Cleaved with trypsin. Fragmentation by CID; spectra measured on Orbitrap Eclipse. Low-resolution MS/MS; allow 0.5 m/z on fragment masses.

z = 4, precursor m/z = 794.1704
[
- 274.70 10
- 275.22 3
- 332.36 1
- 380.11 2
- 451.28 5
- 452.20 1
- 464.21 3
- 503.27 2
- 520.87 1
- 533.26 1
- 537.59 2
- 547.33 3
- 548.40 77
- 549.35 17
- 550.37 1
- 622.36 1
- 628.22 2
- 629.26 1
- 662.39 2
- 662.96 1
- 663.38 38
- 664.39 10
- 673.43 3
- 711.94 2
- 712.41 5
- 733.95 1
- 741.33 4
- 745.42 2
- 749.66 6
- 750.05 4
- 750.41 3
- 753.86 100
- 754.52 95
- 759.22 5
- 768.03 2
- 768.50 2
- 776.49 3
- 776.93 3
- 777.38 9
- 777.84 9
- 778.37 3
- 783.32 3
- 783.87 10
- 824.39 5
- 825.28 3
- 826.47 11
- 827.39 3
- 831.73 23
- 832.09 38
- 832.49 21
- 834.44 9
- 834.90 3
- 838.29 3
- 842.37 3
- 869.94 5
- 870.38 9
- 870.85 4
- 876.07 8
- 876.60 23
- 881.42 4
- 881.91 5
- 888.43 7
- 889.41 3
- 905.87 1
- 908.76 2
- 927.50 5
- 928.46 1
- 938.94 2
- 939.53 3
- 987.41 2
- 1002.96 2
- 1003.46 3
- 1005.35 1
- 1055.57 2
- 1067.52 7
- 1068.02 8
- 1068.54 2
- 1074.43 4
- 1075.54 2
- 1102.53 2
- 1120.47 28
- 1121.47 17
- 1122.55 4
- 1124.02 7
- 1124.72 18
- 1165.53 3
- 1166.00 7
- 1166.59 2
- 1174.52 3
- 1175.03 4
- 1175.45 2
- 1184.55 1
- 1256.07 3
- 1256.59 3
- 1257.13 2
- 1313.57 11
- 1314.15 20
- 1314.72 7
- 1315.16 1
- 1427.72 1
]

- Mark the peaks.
  274.70 = y(2)^2, 451.28 = y(1), 548.40 = y(2), 549.35 = y(2) 13C, 663.38 = y(3), 664.39 = y(3) 13C, 753.86 = b(7)^2, 777.38 = y(11)-NH3^2 or y(11)-H2O^2, 826.47 = y(4), 827.39 = y(4) 13C, 834.44 = y(12)^2, 870.38 = b(5)-H2O, 881.42 = b(10)^2, 888.43 = b(5), 889.41 = b(5) 13C, 927.50 = y(5), 928.46 = y(5) 13C, 938.94 = b(11)^2, 1002.96 = b(12)^2, 1068.02 = b(13)^2, 1074.43 = b(6), 1075.54 = b(6) 13C, 1124.02 = b(14)^2, 1174.52 = b(15)^2, 1256.07 = b(16)^2, 1314.15 = b(17)^2

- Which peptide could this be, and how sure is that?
  (tmtpro)-FSDYAWK(tmtpro)PSADQELTYDPK(tmtpro) (confidence 0.99)

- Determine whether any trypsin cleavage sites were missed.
  None were missed.

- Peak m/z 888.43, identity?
  That's b(5) at m/z 888.43, in other words the first 5 residues (FSDYA), charge 1+.